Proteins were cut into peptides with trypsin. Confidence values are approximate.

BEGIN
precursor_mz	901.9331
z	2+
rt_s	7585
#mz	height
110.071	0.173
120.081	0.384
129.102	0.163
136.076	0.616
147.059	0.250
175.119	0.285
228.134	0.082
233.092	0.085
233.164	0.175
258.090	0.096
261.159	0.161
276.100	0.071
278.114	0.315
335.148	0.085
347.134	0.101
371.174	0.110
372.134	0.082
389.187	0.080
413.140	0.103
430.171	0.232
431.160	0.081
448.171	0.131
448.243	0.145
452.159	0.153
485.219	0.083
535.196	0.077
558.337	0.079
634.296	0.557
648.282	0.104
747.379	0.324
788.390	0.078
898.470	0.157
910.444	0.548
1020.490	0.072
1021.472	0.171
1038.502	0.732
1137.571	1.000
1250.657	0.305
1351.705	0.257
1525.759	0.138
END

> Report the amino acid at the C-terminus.
Arginine, R.

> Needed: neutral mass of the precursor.
The m/z less the proton mass (1.00728), all multiplied by 2, is 1801.852 Da.

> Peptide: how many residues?
It contains 14 residues.

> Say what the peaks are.
  136.076 imm. Y
  175.119 y1
  228.134 int(VQ)
  258.090 int(C[Propionamide]T-H2O)
  276.100 int(C[Propionamide]T)
  278.114 b2
  335.148 y2
  371.174 int(C[Propionamide]TI-H2O)
  389.187 int(C[Propionamide]TI)
  452.159 b3
  535.196 b4-H2O
  634.296 y5
  648.282 b5-H2O
  747.379 y6
  910.444 y7
  1020.490 y8-H2O
  1021.472 y8-NH3
  1038.502 y8
  1137.571 y9
  1250.657 y10
  1351.705 y11
  1525.759 y12

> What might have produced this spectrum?
* YNC[Propionamide]TIVQYIGELC[Carbamidomethyl]R | strong, 90%

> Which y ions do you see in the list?
y1, y2, y5, y6, y7, y8, y9, y10, y11 and y12.

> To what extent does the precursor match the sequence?
From the calculated m/z, 901.9318, an error of +1.4 ppm follows.